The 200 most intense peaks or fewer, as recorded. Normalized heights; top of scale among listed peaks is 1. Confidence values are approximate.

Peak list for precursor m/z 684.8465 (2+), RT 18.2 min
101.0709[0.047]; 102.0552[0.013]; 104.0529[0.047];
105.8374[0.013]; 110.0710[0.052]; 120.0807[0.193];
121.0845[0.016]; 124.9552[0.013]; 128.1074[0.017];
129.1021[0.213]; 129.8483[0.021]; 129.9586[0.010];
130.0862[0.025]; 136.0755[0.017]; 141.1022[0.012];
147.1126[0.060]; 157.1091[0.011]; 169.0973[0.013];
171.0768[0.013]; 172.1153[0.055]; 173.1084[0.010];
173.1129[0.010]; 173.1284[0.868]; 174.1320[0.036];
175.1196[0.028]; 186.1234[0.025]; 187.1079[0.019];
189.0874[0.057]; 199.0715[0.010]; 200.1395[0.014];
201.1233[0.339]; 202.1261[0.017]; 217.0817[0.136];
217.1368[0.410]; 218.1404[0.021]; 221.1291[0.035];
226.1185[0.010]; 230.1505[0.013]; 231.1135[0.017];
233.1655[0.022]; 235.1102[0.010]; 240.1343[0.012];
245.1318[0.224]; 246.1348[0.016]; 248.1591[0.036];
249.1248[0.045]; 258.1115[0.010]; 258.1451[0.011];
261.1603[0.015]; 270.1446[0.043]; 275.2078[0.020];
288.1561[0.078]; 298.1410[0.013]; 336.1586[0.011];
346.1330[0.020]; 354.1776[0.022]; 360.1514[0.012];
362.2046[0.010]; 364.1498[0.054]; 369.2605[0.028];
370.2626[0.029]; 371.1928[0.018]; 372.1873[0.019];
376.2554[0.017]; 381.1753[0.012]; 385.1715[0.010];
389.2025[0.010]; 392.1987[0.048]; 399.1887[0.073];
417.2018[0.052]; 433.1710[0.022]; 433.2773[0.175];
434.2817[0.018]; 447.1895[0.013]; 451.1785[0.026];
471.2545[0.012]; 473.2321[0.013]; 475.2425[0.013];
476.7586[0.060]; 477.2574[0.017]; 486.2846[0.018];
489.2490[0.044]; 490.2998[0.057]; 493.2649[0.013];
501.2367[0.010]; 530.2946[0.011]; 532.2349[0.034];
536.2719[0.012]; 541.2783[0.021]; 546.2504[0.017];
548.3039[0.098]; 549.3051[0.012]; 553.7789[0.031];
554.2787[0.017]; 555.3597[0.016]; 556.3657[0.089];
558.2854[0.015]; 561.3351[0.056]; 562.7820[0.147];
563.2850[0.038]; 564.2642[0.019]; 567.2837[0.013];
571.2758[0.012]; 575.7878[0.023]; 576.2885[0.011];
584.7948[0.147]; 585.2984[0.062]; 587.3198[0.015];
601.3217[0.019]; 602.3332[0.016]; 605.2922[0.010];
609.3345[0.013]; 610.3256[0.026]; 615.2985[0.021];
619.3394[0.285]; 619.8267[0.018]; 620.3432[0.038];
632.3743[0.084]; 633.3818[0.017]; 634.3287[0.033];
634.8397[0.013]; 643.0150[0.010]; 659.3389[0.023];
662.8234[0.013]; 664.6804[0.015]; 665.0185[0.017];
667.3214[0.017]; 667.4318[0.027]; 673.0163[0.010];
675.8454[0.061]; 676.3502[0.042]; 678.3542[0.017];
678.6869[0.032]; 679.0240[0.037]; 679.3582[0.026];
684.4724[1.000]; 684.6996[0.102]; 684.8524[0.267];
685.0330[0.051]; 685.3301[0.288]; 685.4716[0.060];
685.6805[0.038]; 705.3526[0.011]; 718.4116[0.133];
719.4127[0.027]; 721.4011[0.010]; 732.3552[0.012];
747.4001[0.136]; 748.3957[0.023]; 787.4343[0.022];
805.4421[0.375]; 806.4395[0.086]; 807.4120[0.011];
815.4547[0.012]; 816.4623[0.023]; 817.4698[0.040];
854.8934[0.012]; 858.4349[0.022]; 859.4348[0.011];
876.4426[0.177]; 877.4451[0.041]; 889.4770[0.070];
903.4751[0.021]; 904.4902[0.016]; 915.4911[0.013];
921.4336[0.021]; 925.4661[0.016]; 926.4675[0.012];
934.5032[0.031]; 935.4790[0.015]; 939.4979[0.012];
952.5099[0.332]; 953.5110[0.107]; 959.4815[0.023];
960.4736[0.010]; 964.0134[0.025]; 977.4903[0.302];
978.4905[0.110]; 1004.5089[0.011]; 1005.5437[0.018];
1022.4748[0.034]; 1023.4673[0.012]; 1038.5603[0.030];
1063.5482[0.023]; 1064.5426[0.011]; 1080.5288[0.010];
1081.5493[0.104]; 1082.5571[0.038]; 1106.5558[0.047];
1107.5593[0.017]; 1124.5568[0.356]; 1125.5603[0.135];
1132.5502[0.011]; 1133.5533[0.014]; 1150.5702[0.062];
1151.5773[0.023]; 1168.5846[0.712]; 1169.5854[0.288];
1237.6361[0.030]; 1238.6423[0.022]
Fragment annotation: 147.11 y1 +K, 275.21 y2 +K, 433.28 y4 +SA, 490.30 y5 +G, 561.34 y6 +A, 632.37 y7 +A, 747.40 y8 +D, 876.44 y9 +E, 977.49 y10 +T, 489.25 y10^2, 1124.56 y11 +F, 562.78 y11^2, 1237.64 y12 +L, 245.13 b2 +ML, 392.20 b3 +F, 129.10 y1-H2O, 130.09 y1-NH3, 858.43 y9-H2O, 959.48 y10-H2O, 1106.56 y11-H2O, 553.78 y11-H2O^2, 610.33 y12-H2O^2, 475.24 b4-H2O, 217.14 a2, 675.85 prec-H2O^2, 362.20 internal LFT, 102.06 E immonium, 104.05 M immonium, 120.08 F immonium, 121.08 F immonium 13C, 218.14 a2 13C, 246.13 b2 13C, 434.28 y4 13C, 554.28 y11-H2O^2 13C, 563.29 y11^2 13C, 633.38 y7 13C, 676.35 prec-H2O^2 13C, 859.43 y9-H2O 13C, 877.45 y9 13C, 978.49 y10 13C, 1107.56 y11-H2O 13C, 1125.56 y11 13C, 1238.64 y12 13C
Peptide: MLFTEDAAGSAKK, 99%
Molecular formula: C59H97N15O20S
Theoretical neutral mass: 1367.6755 Da
Matched intensity: 29%
Cleavages seen: 11 of 12
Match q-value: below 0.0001
From protein: Glycoside hydrolase family 2 sugar binding (Amuc_0539, B2UP07)
Position in protein: 855-867

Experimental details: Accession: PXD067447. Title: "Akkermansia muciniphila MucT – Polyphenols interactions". The sample under study is from Akkermansia muciniphila ATCC BAA-835. Sample details: strain: MucT (ATCC BAA-835); material: cells; medium: basal medium; treatment: vehicle control; time: 21 h. The proteins were cleaved with trypsin. Tandem mass spectra were obtained on Orbitrap Exploris 480 by means of HCD fragmentation.